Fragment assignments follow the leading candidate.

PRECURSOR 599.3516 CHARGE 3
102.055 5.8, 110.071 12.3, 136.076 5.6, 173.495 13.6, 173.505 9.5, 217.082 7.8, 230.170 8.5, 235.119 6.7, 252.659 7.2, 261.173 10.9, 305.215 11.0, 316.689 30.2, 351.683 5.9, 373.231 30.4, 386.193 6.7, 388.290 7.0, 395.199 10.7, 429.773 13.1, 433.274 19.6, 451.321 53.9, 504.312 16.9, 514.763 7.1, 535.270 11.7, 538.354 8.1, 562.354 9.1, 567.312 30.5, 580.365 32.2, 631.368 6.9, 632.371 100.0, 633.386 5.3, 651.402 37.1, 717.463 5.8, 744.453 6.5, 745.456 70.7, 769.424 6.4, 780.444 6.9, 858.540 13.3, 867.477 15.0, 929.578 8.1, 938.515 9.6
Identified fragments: 102.055 = E immonium; 217.082 = internal SE; 305.215 = cleaved tag; 433.274 = b1; 451.321 = y1; 504.312 = b2; 562.354 = y2-H2O; 580.365 = y2; 632.371 = b3; 633.386 = y3-H2O; 651.402 = y3; 717.463 = a4; 745.456 = b4; 780.444 = y4; 858.540 = b5; 867.477 = y5; 929.578 = b6; 938.515 = y6
Leading candidate: [TMTpro]-QAQILASEAEK[TMTpro]
Conf.: confident
Competing matches: none in contention
Modified residues: a TMTpro tag on the N-terminus and a TMTpro tag on K11; Explained intensity: 63%; Backbone bonds with an ion: 10 of 10; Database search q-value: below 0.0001; From protein: Stomatin-like protein 2, mitochondrial (Stoml2, Q99JB2); Residues: 223-233; Neutral mass: 1795.033 Da; Residues whose order the peaks leave open: none

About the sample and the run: The analysed material came from Mus musculus. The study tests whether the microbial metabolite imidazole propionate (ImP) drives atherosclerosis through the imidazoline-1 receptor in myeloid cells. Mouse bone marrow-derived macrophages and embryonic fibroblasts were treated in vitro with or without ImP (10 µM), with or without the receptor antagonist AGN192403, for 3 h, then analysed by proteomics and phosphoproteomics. Protease used: trypsin. Peptides were fragmented with HCD and the spectra were recorded on Orbitrap Fusion.